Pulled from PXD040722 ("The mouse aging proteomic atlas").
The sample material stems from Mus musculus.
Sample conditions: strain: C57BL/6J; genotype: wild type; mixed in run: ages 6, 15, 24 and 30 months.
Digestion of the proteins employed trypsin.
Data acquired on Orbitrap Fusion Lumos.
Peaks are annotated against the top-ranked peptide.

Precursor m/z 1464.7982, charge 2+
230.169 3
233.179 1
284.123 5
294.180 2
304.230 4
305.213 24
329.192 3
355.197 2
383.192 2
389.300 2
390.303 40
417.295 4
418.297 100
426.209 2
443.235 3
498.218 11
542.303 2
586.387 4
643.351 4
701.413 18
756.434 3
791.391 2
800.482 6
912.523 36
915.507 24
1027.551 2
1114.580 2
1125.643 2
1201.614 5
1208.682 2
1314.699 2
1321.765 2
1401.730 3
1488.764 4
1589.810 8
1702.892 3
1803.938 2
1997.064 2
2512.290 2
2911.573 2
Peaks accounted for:
m/z 329.192: y3
m/z 443.235: y4
m/z 542.303: y5
m/z 643.351: y6
m/z 756.434: y7
m/z 912.523: y9
m/z 1027.551: y10
m/z 1114.580: y11
m/z 1201.614: y12
m/z 1314.699: y13
m/z 1401.730: y14
m/z 1488.764: y15
m/z 1589.810: y16
m/z 1702.892: y17
m/z 1803.938: y18
m/z 418.297: b1
m/z 586.387: b3
m/z 701.413: b4
m/z 800.482: b5
m/z 915.507: b6
m/z 1125.643: b8
m/z 426.209: y4-NH3
m/z 1997.064: y20-NH3
m/z 1208.682: b9-H2O
m/z 1321.765: b10-H2O
m/z 390.303: a1
m/z 284.123: internal PAD
m/z 383.192: internal PADV
m/z 498.218: internal PADVD
m/z 305.213: tag ion
Matches:
- [TMTpro]-IPADVDPLTITSSLSSDGVLTVNGPR | 99%
Mods: a TMTpro tag on the N-terminus
Chemical formula: C121[13C]7H215N31[15N]2O44
Intensity explained: 94%
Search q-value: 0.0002
Taxon: Mus musculus
Observed mass: 2927.582 Da